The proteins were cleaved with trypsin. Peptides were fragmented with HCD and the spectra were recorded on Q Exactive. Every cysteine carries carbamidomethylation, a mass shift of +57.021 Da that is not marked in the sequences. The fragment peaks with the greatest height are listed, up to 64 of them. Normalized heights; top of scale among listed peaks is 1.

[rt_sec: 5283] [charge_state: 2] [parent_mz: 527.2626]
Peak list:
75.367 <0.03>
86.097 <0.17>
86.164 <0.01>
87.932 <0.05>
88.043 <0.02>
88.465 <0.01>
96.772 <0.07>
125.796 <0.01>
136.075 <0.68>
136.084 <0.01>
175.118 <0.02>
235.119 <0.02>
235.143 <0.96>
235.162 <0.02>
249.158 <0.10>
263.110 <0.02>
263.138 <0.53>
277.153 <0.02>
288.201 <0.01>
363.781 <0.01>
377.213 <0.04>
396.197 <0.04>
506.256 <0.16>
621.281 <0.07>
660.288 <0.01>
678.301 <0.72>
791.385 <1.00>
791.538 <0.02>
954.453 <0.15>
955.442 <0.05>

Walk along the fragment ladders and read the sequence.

For the precursor at m/z 527.2626 in charge state 2+, the neutral mass is 1052.511 Da.

y series read C-terminus first; origin at water plus a proton (19.018):
y1 175.118: +156.100 = R
y3 377.213: +202.095 = a gap consistent with A + M, or T + T
y4 506.256: +129.043 = E
y5 621.281: +115.025 = D
y6 678.301: +57.020 = G
y7 791.385: +113.084 = L/I
y8 954.453: +163.068 = Y
Interval from the last y ion to the full peptide (MH+): 99.06 = V

What the steps support is VYLGDE<gap 202.095>R; they leave the rest open. Leu and Ile weigh the same, so both are written L.

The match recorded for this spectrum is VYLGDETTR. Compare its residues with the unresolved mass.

TT accounts for the 202.095 gap (calc. 202.095).
The whole peptide comes to 1052.514 Da, against 1052.511 measured.

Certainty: 99%
Interpreted peaks:
86.097,imm L/I
136.075,imm Y
175.118,y1+
235.143,a2+
249.158,internal YL-CO
263.138,b2+
277.153,internal YL
377.213,y3+
396.197,y7++
506.256,y4+
621.281,y5+
660.288,y6-H2O+
678.301,y6+
791.385,y7+
954.453,y8+